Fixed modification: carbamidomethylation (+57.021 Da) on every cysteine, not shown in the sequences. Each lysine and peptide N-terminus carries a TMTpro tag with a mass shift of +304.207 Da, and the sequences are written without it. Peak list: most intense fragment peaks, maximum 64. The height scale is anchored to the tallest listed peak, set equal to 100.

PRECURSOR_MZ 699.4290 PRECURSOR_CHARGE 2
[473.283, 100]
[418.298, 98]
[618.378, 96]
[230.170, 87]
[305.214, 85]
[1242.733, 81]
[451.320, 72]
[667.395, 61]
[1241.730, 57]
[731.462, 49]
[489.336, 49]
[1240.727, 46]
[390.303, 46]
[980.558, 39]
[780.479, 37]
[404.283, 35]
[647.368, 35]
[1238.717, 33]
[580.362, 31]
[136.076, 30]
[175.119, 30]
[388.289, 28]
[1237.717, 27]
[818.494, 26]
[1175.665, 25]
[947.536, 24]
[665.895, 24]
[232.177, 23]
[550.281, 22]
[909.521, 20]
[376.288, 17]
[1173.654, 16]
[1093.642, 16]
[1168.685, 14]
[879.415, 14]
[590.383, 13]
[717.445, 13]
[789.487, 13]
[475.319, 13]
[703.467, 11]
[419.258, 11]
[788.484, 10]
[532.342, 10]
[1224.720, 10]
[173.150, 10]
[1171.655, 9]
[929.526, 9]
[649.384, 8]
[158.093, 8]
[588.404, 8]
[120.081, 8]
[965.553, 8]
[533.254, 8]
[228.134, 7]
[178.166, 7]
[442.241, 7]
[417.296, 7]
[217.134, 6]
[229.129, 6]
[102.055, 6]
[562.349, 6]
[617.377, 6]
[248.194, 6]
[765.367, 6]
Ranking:
1. LAELSEK: 99%
Modified residues: only the fixed ones
Chemical formula: C50[13C]14H110N10[15N]4O19
Theoretical neutral mass: 1396.8423 Da
Explained intensity: 45%
Cleavages seen: 6 of 6
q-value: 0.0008
From protein: Phosphoglycerate kinase 1, chloroplastic (PGK1, Q9LD57)
Location: 418-424
Measured neutral mass: 1396.843 Da
Fragment annotation: 451.320 = y1; 580.362 = y2; 667.395 = y3; 780.479 = y4; 909.521 = y5; 980.558 = y6; 418.298 = b1; 489.336 = b2; 618.378 = b3; 731.462 = b4; 818.494 = b5; 947.536 = b6; 562.349 = y2-H2O; 649.384 = y3-H2O; 929.526 = b6-H2O; 390.303 = a1; 590.383 = a3; 703.467 = a4; 102.055 = imm. E; 305.214 = tag ion

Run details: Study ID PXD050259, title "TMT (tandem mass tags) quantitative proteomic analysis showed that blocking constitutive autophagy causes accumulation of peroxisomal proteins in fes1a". Species sampled: Arabidopsis thaliana. The study asks how autophagy contributes to acquired thermotolerance in Arabidopsis lacking the HSP70 co-chaperone FES1a. atg7 and atg7 fes1a seedlings were heat-acclimated, exposed to lethal heat stress and allowed to recover for 24 h, with unstressed seedlings as controls, in three biological replicates. Proteomes were compared by TMT quantitative proteomics. Sample details: material: seedlings; medium: MS solid medium. Proteins were proteolysed with trypsin. The measurements used Q Exactive HF as the mass spectrometer and HCD for fragmentation.